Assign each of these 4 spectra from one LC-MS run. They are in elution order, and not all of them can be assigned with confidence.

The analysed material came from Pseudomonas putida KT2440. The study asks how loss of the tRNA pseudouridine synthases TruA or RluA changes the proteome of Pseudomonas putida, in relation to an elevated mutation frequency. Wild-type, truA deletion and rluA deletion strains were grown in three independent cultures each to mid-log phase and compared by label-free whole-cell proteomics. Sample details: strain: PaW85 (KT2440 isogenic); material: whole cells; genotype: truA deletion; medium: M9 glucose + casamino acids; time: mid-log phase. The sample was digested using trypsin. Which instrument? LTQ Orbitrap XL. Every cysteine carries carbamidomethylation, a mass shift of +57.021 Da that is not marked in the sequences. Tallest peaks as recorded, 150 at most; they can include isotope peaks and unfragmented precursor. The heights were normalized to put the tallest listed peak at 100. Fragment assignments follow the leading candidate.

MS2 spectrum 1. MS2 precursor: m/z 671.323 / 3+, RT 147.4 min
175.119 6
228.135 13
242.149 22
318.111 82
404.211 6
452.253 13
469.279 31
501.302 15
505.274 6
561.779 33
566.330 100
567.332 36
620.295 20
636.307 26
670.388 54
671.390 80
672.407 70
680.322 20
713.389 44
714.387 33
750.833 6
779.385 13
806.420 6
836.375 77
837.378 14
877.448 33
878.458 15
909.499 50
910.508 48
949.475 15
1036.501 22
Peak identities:
m/z 175.119: y1
m/z 505.274: y5
m/z 620.295: y6
m/z 836.375: y8
m/z 837.378: y8 isotope
m/z 949.475: y9
m/z 1036.501: y10
Top candidate: FDSTVANLQSISEN(+0.98)STAAR
Match confidence: very likely
PTMs: deamidation on N14
Monoisotopic mass: 2010.9494 Da
Explained intensity: 16%
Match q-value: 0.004
Protein's organism: Pseudomonas putida

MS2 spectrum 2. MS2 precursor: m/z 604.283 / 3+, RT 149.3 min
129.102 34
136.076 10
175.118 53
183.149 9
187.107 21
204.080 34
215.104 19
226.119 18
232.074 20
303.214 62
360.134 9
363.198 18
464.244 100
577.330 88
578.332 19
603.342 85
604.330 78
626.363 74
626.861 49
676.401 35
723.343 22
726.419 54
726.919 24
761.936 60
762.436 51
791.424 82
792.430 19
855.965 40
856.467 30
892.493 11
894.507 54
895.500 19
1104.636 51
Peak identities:
m/z 175.118: y1
m/z 363.198: y3
m/z 464.244: y4
m/z 577.330: y5
m/z 578.332: y5 isotope
m/z 676.401: y6
m/z 791.424: y7
m/z 792.430: y7 isotope
Top candidate: TDMGGENAEIDVLTSTR selected as M+2
Match confidence: very likely
PTMs: none
Monoisotopic mass: 1807.8258 Da
Explained intensity: 31%
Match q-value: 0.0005
Protein's organism: Pseudomonas putida

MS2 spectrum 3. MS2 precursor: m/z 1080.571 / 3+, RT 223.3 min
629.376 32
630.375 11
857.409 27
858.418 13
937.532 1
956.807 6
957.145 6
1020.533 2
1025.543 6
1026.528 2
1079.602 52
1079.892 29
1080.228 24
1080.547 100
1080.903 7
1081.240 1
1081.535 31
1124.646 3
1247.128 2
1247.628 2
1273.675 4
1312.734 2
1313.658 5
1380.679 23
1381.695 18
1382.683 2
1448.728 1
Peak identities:
m/z 629.376: y5
m/z 630.375: y5 isotope
m/z 1025.543: y9
m/z 1247.128: b24²⁺
m/z 1247.628: b24²⁺ isotope
m/z 1380.679: y12
Top candidate: DGTLNLTGLFKLPASEAKPEEPPSDPFPLR selected as M+3
Match confidence: toss-up

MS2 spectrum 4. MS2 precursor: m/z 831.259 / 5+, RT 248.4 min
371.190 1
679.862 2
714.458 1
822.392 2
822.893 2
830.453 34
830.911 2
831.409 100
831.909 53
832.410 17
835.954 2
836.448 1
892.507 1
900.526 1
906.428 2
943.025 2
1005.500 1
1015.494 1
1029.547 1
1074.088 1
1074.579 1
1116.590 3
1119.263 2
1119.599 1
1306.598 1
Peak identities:
m/z 371.190: b4
m/z 835.954: y15²⁺
m/z 836.448: y15²⁺ isotope
m/z 892.507: y16²⁺
m/z 943.025: y17²⁺
m/z 1074.088: y19²⁺
Top candidate: VAEAAVVGVPHDIKGQGIYVYVTLNAGIEASEQLRLELK selected as M+2
Match confidence: toss-up